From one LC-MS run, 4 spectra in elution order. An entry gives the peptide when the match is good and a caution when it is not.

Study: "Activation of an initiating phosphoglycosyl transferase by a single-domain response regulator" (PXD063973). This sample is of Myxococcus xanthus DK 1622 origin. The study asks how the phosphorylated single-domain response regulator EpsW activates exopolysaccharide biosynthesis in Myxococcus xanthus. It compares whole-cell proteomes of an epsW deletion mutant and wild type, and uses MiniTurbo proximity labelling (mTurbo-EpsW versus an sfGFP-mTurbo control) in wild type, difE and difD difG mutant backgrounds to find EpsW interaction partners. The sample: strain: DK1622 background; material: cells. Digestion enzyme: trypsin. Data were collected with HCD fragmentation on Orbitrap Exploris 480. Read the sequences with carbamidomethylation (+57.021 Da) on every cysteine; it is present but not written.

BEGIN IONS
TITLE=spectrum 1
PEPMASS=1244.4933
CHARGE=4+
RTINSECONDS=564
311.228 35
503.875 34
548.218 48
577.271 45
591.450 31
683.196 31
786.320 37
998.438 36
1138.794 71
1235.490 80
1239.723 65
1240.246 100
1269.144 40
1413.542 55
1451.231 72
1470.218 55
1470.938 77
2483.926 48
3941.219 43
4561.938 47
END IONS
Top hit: unidentified

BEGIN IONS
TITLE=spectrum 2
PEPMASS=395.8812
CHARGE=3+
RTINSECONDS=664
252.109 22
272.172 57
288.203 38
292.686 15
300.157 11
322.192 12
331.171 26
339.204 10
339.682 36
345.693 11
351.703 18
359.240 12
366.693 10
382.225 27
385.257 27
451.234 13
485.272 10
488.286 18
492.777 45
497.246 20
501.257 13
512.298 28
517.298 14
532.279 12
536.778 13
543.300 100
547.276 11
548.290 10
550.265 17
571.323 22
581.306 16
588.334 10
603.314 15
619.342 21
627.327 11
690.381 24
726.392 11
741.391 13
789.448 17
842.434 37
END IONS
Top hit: RLAGNADEAIR
Posterior probability: 80%
Other possibilities: something else (20%)
Ion assignments:
y2: 288.203
y3: 359.240
y4: 488.286
b5: 512.298
y5: 603.314

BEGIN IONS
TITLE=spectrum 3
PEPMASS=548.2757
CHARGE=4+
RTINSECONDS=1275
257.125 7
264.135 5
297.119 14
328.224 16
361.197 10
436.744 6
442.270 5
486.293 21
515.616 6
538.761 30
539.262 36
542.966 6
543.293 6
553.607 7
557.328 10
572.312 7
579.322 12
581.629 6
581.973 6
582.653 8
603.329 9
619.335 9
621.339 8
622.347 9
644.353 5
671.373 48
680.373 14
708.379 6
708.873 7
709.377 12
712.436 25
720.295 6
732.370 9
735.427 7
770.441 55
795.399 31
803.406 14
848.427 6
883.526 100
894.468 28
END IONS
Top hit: unknown

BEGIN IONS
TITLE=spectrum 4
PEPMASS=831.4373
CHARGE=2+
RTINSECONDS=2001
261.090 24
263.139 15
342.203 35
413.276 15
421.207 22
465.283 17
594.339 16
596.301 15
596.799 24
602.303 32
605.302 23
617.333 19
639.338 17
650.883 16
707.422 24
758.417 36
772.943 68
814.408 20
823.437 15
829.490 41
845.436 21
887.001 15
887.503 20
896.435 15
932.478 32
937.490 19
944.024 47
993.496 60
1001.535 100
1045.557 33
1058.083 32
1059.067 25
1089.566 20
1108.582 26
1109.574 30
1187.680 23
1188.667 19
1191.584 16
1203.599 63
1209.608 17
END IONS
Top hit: no peptide assigned